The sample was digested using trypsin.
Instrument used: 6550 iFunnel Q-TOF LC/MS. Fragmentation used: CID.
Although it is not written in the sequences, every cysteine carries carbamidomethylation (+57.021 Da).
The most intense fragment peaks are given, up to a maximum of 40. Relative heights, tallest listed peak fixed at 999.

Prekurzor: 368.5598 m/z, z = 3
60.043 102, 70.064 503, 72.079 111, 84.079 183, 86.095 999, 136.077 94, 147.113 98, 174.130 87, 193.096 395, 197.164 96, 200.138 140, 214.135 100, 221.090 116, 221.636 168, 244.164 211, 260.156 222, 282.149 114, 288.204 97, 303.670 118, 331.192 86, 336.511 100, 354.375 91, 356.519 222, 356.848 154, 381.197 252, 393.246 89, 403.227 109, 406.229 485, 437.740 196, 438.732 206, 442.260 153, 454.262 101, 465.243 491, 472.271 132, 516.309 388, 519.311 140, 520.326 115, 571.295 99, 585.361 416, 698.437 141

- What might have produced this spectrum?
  {"KLETLLSTAK": "fairly confident, 95%"}

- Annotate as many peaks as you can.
  K-17 immonium 84.079, L/I immonium 86.095, y1 147.113, y2-18 200.138, y5^2 260.156, b7^2 393.246, y4 406.229, b4-18 454.262, b4 472.271, y5 519.311, b5 585.361, b6 698.437